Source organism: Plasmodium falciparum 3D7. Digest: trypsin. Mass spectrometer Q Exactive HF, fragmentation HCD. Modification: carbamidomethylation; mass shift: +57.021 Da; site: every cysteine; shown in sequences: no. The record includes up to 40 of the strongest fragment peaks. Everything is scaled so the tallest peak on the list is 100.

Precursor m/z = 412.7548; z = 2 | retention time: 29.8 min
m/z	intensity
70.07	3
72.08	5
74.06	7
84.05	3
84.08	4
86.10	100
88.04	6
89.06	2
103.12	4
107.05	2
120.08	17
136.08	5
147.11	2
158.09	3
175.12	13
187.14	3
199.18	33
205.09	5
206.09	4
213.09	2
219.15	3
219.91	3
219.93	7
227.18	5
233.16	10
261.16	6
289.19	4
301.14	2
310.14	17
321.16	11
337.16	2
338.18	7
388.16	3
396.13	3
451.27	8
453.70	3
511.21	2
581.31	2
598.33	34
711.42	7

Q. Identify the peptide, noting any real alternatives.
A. SIHLLNK [90%]

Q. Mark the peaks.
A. 84.08 (K-NH3 immonium), 86.10 (L/I immonium), 147.11 (y1), 261.16 (y2), 338.18 (b3), 451.27 (b4)

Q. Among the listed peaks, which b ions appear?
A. b3 and b4.

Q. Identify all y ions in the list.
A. y1 and y2.

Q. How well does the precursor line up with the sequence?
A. The error is +4.2 ppm relative to the theoretical m/z of 412.7531.

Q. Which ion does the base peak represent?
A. The peak at m/z 86.10 is assigned to L/I immonium, which represents the immonium ion of leucine or isoleucine.